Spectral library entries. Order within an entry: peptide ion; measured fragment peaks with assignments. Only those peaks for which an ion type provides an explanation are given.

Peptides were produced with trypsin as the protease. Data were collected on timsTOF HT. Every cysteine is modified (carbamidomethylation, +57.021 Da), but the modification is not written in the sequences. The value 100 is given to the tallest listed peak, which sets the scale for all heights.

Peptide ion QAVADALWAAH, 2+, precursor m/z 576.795
282.148 13 b3-NH3
298.150 12 y3
299.170 10 b3
352.203 8 b4-H2O
442.243 7 internal-ALWA
466.223 11 y4-H2O
468.213 13 b5-NH3
477.246 8 y9++
484.233 52 y4
538.260 16 b6-H2O
539.248 16 b6-NH3
556.272 15 b6
567.790 87 precursor-H2O++
597.316 28 y5
651.341 10 b7-H2O
668.352 40 y6
783.382 60 y7
836.404 6 y8-H2O
854.417 70 y8
953.486 100 y9
979.496 18 b10-H2O
1024.526 12 y10
Probability correct: 0.99

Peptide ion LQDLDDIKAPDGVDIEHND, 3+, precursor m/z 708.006
357.174 4 b3
357.180 4 internal-QDL
385.149 5 y3
612.806 2 b11++
702.325 5 precursor-NH3+++
769.367 3 y14++
813.398 4 b7
1110.480 8 y10
1422.682 10 y13
1652.726 10 y15
1765.837 7 y16
1880.859 47 y17
1990.888 7 y18-H2O
1991.921 5 y18-NH3
2122.005 100 precursor
Probability correct: 0.99